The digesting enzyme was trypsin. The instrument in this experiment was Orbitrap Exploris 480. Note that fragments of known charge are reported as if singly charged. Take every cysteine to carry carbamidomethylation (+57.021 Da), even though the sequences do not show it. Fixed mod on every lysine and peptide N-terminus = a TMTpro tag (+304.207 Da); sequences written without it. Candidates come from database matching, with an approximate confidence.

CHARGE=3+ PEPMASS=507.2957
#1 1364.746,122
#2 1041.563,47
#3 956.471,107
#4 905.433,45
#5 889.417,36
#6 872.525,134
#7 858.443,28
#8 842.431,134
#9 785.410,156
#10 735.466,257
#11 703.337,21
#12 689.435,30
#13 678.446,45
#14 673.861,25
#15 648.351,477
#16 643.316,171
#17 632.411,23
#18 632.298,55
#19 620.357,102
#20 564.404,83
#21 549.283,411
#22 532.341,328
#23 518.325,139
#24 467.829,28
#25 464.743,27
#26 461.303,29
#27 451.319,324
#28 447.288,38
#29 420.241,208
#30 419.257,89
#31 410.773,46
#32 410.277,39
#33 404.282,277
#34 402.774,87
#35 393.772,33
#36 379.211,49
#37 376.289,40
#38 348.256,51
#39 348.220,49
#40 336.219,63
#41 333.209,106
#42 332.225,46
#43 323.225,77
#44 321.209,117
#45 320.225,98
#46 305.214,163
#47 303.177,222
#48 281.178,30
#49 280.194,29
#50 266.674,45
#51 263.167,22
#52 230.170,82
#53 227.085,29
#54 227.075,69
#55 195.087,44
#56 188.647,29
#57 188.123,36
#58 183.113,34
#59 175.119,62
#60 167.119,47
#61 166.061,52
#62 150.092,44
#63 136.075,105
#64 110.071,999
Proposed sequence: N[Deamidated]EVHGNIK
Confidence in the match: 0.98
Modifications: deamidation on N1
Formula: C54[13C]14H112N14[15N]4O20
Precursor mass error: +0.1 ppm
Explained intensity: 52%
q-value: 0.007
Order not shown by the fragments: none
Interpreted peaks: 451.319 = y1 | 564.404 = y2 | 678.446 = y3 | 735.466 = y4 | 872.525 = y5 | 420.241 = b1 | 549.283 = b2 | 648.351 = b3 | 785.410 = b4 | 842.431 = b5 | 956.471 = b6 | 620.357 = a3 | 195.087 = int(HG) | 110.071 = H immonium | 305.214 = cleaved tag